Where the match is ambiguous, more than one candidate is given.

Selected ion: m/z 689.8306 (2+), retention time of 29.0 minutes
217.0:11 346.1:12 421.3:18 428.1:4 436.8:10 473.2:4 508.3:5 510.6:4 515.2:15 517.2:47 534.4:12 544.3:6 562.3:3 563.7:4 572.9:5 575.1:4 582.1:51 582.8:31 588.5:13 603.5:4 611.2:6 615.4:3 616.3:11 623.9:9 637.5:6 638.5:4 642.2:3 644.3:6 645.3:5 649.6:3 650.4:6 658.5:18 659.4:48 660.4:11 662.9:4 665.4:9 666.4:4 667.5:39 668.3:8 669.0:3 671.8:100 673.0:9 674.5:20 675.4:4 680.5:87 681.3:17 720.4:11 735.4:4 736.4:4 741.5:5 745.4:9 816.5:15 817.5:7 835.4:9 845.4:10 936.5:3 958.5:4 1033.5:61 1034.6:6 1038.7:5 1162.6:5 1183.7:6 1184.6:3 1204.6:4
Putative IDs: {"SEEPTDGEIFVR": 0.99}
Mass error: +3.9 ppm | Explained intensity: 47% | Bonds covered: 8 of 11 | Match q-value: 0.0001 | Precursor neutral mass: 1377.647 Da | Order not fixed by the main ion series: S1-E2, G7-E8, F10-V11
Peak labels: b2 at 217.0 | b3 at 346.1 | y3 at 421.3 | y9++ at 517.2 | y4 at 534.4 | b5 at 544.3 | y10++ at 582.1 | b6 at 659.4 | b6 isotope at 660.4 | precursor-H2O++ at 680.5 | y6 at 720.4 | y7 at 835.4 | b8 at 845.4 | y8 at 936.5 | b9 at 958.5 | y9 at 1033.5 | y9 isotope at 1034.6 | y10 at 1162.6 | b11 at 1204.6

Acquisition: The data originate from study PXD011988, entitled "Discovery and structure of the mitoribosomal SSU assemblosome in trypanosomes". Sample origin: Trypanosoma brucei brucei TREU927. Sample details: strain: TREU927; material: affinity-purified mitoribosomal small subunit assembly intermediate. enzyme=trypsin. Acquisition instrument: LTQ Orbitrap Elite. Expect fragment mass errors of up to 0.5 m/z.